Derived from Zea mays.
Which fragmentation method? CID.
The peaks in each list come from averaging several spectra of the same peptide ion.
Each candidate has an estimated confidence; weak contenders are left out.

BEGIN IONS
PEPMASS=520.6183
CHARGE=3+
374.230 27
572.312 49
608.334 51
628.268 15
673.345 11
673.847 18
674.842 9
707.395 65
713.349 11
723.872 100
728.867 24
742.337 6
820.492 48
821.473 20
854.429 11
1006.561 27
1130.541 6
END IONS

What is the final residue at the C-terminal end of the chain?
Lysine, written K.

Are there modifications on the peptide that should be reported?
No.

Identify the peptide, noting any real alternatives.
LTAMHWLVAYGLGK
Confidence: 99%

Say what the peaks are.
mz,ion
374.230,y4
608.334,y6
707.395,y7
820.492,y8
1006.561,y9
572.312,y10^2
673.345,y12^2
723.872,y13^2

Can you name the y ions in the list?
y4, y6, y7, y8, y9, y10, y12 and y13.

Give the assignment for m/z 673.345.
The signal at m/z 673.345 corresponds to y12^2, namely the last 12 residues (AMHWLVAYGLGK), charge 2+.